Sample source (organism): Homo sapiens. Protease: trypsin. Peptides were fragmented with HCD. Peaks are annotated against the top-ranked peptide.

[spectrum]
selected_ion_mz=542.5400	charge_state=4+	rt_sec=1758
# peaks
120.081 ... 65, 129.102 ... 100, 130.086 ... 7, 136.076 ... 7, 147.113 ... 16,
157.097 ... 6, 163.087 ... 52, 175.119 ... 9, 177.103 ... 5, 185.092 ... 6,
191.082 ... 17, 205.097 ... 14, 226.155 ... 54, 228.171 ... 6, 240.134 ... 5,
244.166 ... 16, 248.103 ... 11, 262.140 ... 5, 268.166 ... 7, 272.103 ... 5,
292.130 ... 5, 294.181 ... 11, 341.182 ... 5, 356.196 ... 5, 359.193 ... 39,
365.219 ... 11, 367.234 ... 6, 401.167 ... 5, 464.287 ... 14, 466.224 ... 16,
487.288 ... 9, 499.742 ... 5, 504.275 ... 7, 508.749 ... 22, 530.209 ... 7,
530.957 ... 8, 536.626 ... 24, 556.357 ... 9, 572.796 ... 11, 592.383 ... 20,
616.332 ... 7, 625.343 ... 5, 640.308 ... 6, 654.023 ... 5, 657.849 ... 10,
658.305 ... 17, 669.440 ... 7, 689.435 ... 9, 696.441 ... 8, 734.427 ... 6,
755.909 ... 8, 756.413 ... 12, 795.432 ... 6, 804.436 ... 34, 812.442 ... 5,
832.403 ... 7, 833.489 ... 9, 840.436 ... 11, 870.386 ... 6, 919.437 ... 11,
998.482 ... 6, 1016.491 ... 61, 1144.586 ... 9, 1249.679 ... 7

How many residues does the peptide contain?
It has 20 residues.

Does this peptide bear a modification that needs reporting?
Yes. What should be reported: carbamylation on the N-terminus.

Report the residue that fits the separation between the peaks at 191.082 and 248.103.
The gap is 57.021, which matches glycine (G), residue mass 57.021.

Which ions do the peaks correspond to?
147.113 -> y1, 262.140 -> y2, 359.193 -> y3, 487.288 -> y4, 616.332 -> y5, 832.403 -> y7, 919.437 -> y8, 1016.491 -> y9, 508.749 -> y9²⁺, 1144.586 -> y10, 572.796 -> y10²⁺, 657.849 -> y12²⁺, 755.909 -> y14²⁺, 504.275 -> y14³⁺, 804.436 -> y15²⁺, 536.626 -> y15³⁺, 191.082 -> b1, 248.103 -> b2, 129.102 -> y1-H2O, 130.086 -> y1-NH3, 341.182 -> y3-H2O, 998.482 -> y9-H2O, 499.742 -> y9-H2O²⁺, 795.432 -> y15-H2O²⁺, 640.308 -> b6-NH3, 163.087 -> a1, 157.097 -> int(SP-CO), 185.092 -> int(SP), 226.155 -> int(PK), 228.171 -> int(VK), 268.166 -> int(PVA), 294.181 -> int(PPV), 365.219 -> int(PPVA), 367.234 -> int(PVAV), 401.167 -> int(PSSE), 464.287 -> int(PPVAV), 530.209 -> int(PSSEE), 592.383 -> int(PPVAVK), 658.305 -> int(PSSEEK), 120.081 -> Imm-F, 756.413 -> y14²⁺ 13C

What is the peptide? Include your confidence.
[Carbamyl]-FGSPKPPVAVKPSSEEKPDK 99%